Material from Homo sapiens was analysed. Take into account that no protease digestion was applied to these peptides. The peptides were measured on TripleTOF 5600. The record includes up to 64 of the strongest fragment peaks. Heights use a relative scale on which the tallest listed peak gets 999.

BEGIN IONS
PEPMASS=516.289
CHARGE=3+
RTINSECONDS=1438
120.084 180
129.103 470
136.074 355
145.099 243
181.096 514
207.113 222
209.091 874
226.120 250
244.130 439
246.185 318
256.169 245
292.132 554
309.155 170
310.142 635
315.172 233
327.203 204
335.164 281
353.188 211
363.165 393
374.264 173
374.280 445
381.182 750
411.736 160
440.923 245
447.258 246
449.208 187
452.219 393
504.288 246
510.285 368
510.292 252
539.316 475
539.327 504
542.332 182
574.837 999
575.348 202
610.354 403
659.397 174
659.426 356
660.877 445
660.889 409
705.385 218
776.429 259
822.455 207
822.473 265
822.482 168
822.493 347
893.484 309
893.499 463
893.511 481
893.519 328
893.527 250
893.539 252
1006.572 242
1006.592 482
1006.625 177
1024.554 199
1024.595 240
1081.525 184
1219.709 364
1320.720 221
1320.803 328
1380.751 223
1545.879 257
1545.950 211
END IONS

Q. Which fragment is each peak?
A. 574.837 y11++; 209.091 b2-H2O; 381.182 b4-H2O; 310.142 b3-H2O; 1006.592 y9; 893.511 y8; 539.316 y10++; 660.877 y13++; 374.280 y3; 244.130 internal DK; 610.354 y12++; 452.219 b5-H2O; 510.285 prec-H2O+++; 1219.709 y12; 136.074 imm(Y); 246.185 y2; 822.473 y7; 447.258 y8++; 440.923 y13+++; 327.203 internal AAAI; 659.397 y6; 411.736 y7++

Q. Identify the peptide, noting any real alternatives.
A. EPTAAAIAYGLDKKV [very strong]